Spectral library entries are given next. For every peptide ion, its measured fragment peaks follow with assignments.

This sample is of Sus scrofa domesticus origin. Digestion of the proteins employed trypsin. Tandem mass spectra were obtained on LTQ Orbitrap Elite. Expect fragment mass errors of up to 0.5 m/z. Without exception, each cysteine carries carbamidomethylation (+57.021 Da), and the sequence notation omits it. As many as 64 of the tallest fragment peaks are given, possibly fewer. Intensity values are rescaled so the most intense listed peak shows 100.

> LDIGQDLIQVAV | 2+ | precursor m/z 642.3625
(486.3,100)
(583.9,48)
(624.2,30) <b6-H2O>
(868.6,28) <b8>
(548.3,25)
(1095.6,20) <b10>
(529.4,11) <y5>
(633.0,11)
(757.7,11) <y7>
(996.6,9) <b9>
(869.6,9) <b8 iso1>
(489.2,9)
(599.3,9)
(755.5,9) <b7>
(738.0,8)
(416.2,8)
(629.9,7)
(527.4,7) <b5>
(316.3,7)
(631.4,7)
(625.2,7) <b6-H2O iso1>
(575.0,5)
(633.9,5)
(381.3,5) <b4-H2O>
(568.0,5)
(726.4,5)
(547.4,5)
(578.4,5)
(620.6,5)
(853.6,5)
(790.4,5)
(451.9,5)
(495.2,5)
(621.6,5)
(582.3,4)
(398.3,4) <y4-H2O>
(667.7,4)
(1166.8,4) <b11>
(506.4,4)
(532.2,4)
(596.3,4)
(479.2,4)
(468.3,4)
(627.4,4)
(590.5,4)
(610.6,4)
(569.1,4)
(618.2,4)
(570.9,4)
(576.2,4)
(537.4,3)
(724.4,3)
(577.0,3)
(395.2,3)
(561.6,3)
(872.8,3)
(498.4,3)
(525.3,3)
(536.1,3)
(580.4,3)
(850.7,3)
(496.4,3)
(511.3,3) <y5-H2O>
(299.1,3)
Probability: 0.99

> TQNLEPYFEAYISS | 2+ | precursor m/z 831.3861
(1076.6,100) <y9>
(760.4,79)
(813.2,69)
(814.2,64)
(1077.7,47) <y9 iso1>
(679.5,44)
(735.7,43)
(810.0,37)
(586.3,37) <b5>
(758.5,34)
(815.3,27)
(788.8,27)
(779.6,26)
(597.4,26)
(994.5,24)
(756.9,22)
(1040.6,21)
(682.5,20)
(1134.7,20)
(769.9,20)
(587.3,19)
(767.0,19)
(1122.6,19) <b9>
(716.5,19)
(568.2,19)
(787.8,18)
(657.9,18)
(993.6,17) <b8>
(1357.9,17) <b11 iso1>
(819.9,17)
(670.4,17)
(1356.7,16) <b11>
(781.6,16)
(761.4,15)
(802.0,15)
(1469.9,15) <b12>
(785.9,15)
(1084.9,15)
(822.6,15) <prec-H2O++>
(569.3,15)
(1037.4,15)
(759.6,15)
(816.6,15) <y7>
(988.6,15)
(818.4,14)
(904.0,14)
(896.2,14)
(795.0,14)
(765.5,14)
(1001.3,14)
(714.8,13)
(737.6,13)
(1188.0,13)
(810.8,12)
(937.4,12)
(1193.7,12) <b10>
(849.9,12)
(848.8,12)
(1041.9,12)
(969.9,12)
(1032.5,12)
(1008.4,12)
(1011.2,12)
(780.5,12)
Probability: 0.99

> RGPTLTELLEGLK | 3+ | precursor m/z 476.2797
(629.9,100)
(641.1,64) <b12++>
(434.9,53) <b8++>
(559.4,45) <y5>
(451.8,41) <y8++>
(573.3,37)
(369.3,34) <b7-H2O++>
(464.4,32)
(420.3,31)
(556.1,30) <b10++>
(459.3,28)
(672.5,27) <y6>
(525.3,26) <b5>
(446.4,21) <y4>
(317.3,20) <y3>
(755.5,19) <b7>
(458.2,19)
(626.6,18)
(584.4,16) <b11++>
(632.2,16)
(336.8,14) <y6++>
(585.0,13)
(491.5,12) <b9++>
(508.8,12)
(560.4,11) <y5 iso1>
(627.6,11)
(313.6,11) <b6++>
(412.2,11) <b4>
(801.6,11) <y7>
(378.4,10) <b7++>
(304.8,9) <b6-H2O++>
(425.9,9) <b8-H2O++>
(756.6,9) <b7 iso1>
(355.3,9)
(401.6,8)
(418.9,8)
(570.4,8)
(403.1,7)
(580.4,7)
(413.2,7)
(673.5,7) <y6 iso1>
(390.7,7)
(467.5,7)
(399.6,6)
(642.1,6)
(455.9,6)
(868.6,5) <b8>
(526.3,5) <b5 iso1>
(628.4,5)
(428.3,5) <y4-H2O>
(460.3,5)
(466.6,5)
(461.3,5)
(440.3,5)
(630.6,5)
(563.6,5)
(433.6,5)
(499.2,5)
(447.4,5) <y4 iso1>
(608.3,4)
(147.2,4) <y1>
(448.2,4)
(600.3,4)
(482.6,4)
Probability: 0.99

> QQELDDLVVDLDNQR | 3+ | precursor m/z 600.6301
(471.4,100) <b8++>
(760.5,90) <y6>
(589.1,89)
(842.6,86) <b7>
(532.4,85) <y4>
(582.3,74)
(583.2,71)
(941.6,68) <b8>
(859.6,68) <y7>
(591.9,66)
(521.0,57) <b9++>
(430.4,49) <y7++>
(591.0,44)
(518.2,42)
(645.5,37) <y5>
(635.2,36) <b11++>
(421.7,33) <b7++ or y7-H2O++>
(543.2,30)
(569.6,30) <b10-H2O++>
(578.3,26)
(843.6,25) <b7 iso1>
(572.1,24)
(519.2,23)
(761.5,22) <y6 iso1>
(540.5,21)
(417.3,20) <y3>
(533.5,20) <y4 iso1>
(860.6,20) <y7 iso1>
(557.3,20)
(1155.7,20) <b10>
(515.3,19) <y4-NH3>
(503.1,18)
(573.3,17)
(528.6,17)
(924.5,17)
(548.1,17)
(942.7,16) <b8 iso1>
(646.5,16) <y5 iso1>
(617.0,16)
(543.9,15)
(485.2,15)
(556.4,15)
(499.5,15) <b4>
(743.6,15)
(989.8,15)
(535.1,15)
(480.0,15) <y8++>
(512.6,15)
(550.2,15)
(522.3,15)
(554.4,14)
(555.3,14)
(742.5,14) <y6-H2O>
(784.9,14)
(939.6,14)
(487.4,13)
(586.0,13)
(482.4,13) <b4-NH3>
(495.4,13)
(777.5,13)
(632.3,13)
(444.4,13)
(651.4,13) <y11++>
(538.8,13)
Probability: 0.99